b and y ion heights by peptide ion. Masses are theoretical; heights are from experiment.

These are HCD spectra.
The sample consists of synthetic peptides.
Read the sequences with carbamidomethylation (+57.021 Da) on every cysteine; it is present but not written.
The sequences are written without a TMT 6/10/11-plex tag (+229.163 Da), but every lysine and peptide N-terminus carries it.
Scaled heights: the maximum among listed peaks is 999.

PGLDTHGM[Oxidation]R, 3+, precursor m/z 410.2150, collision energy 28
175.119	50	y1
258.621	300	y4^2+
309.145	879	y5^2+
322.154	10	y2
366.658	30	y6^2+
379.176	400	y3
384.244	140	b2
425.735	90	b6^2+
454.245	30	b7^2+
497.328	150	b3
516.235	120	y4
527.763	30	b8^2+
612.355	999	b4
617.282	30	y5
713.403	240	b5
732.309	10	y6

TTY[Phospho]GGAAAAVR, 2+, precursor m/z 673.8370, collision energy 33
175.119	999	y1
274.187	180	y2
331.218	380	b1
345.224	230	y3
416.262	210	y4
432.266	120	b2
487.299	130	y5
508.732	30	y10^2+
558.336	100	y6
615.357	50	y7
672.379	190	y8
675.295	50	b3
732.317	30	b4
789.338	90	b5
860.375	190	b6
915.408	100	y9
931.412	190	b7
1002.450	170	b8
1016.456	230	y10
1073.487	230	b9
1172.555	220	b10

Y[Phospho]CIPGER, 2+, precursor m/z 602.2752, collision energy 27
175.119	999	y1
304.162	130	y2
361.183	60	y3
458.236	749	y4
473.200	90	b1
571.320	70	y5
633.231	120	b2
731.350	80	y6
746.315	889	b3
900.389	140	b5
1029.431	440	b6

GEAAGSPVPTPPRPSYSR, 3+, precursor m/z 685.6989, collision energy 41
175.119	370	y1
262.151	40	y2
287.192	60	b1
416.234	230	b2
425.214	20	y3
431.730	20	y7^2+
480.257	240	y8^2+
487.271	300	b3
558.308	280	b4
579.307	170	y10^2+
609.299	250	y5
615.330	470	b5
677.367	110	y12^2+
702.362	999	b6
723.899	30	b13^2+
749.394	50	y14^2+
784.913	30	y15^2+
799.415	60	b7
820.431	110	y16^2+
862.453	40	y7
898.483	260	b8
940.989	50	b17^2+
959.506	70	y8
1096.584	80	b10
1157.606	80	y10

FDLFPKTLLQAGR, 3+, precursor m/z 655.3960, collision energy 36
175.119	360	y1
232.140	60	y2
303.178	100	y3
377.239	200	b1
431.236	110	y4
492.266	999	b2
544.320	130	y5
558.359	20	y8^2+
603.868	260	b6^2+
605.350	529	b3
606.885	959	y9^2+
654.392	310	b7^2+
657.404	100	y6
680.419	340	y10^2+
710.934	440	b8^2+
736.961	849	y11^2+
752.418	470	b4
758.452	190	y7
767.476	380	b9^2+
794.475	300	y12^2+
831.505	300	b10^2+
849.471	10	b5
867.024	120	b11^2+
895.534	310	b12^2+
1115.710	40	y8
1206.729	10	b6
1212.763	310	y9
1359.831	50	y10

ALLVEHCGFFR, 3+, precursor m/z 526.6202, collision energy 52
175.119	210	y1
301.207	759	b1
322.187	40	y2
414.291	999	b2
469.256	20	y3
526.277	80	y4
527.375	519	b3
626.444	90	b4
686.308	100	y5
755.486	40	b5
823.367	20	y6

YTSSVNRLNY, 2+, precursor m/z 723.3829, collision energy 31
182.081	60	y1
296.124	190	y2
393.234	719	b1
409.208	40	y3
494.281	310	b2
519.282	909	b7^2+
527.270	30	y9^2+
565.309	80	y4
575.825	240	b8^2+
581.313	260	b3
632.846	999	b9^2+
668.345	589	b4
679.352	120	y5
767.414	709	b5
778.421	90	y6
865.453	160	y7
881.457	220	b6
952.485	340	y8
1053.532	809	y9
1150.642	30	b8

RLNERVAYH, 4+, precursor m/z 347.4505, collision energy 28
156.077	999	y1
193.639	60	b1^2+
300.186	240	b5^3+
307.203	40	b3^2+
319.140	100	y2
323.177	70	y5^2+
356.887	370	b7^3+
371.724	140	b4^2+
387.698	70	y6^2+
390.177	130	y3
411.242	470	b8^3+
444.720	110	y7^2+
449.775	50	b5^2+
489.246	60	y4
499.309	30	b6^2+
501.262	30	y8^2+
534.827	210	b7^2+
742.441	10	b4

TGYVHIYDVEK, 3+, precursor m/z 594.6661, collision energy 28
376.276	110	y1
394.219	999	b5^2+
441.742	10	y5^2+
450.761	360	b6^2+
498.284	10	y6^2+
505.318	190	y2
532.292	100	b7^2+
551.303	50	b3
566.814	40	y7^2+
589.806	410	b8^2+
604.387	170	y3
639.340	80	b9^2+
650.371	310	b4
703.861	50	b10^2+
719.414	230	y4
787.430	130	b5
882.477	410	y5
900.514	20	b6
995.561	80	y6

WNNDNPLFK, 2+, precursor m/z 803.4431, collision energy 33
376.276	639	y1
416.250	370	b1
523.344	430	y2
530.292	160	b2
636.428	90	y3
644.335	110	b3
733.481	719	y4
759.362	999	b4
847.524	679	y5
873.405	539	b5
962.551	90	y6
970.458	70	b6
1076.594	100	y7
1083.542	190	b7
1190.637	180	y8
1230.610	150	b8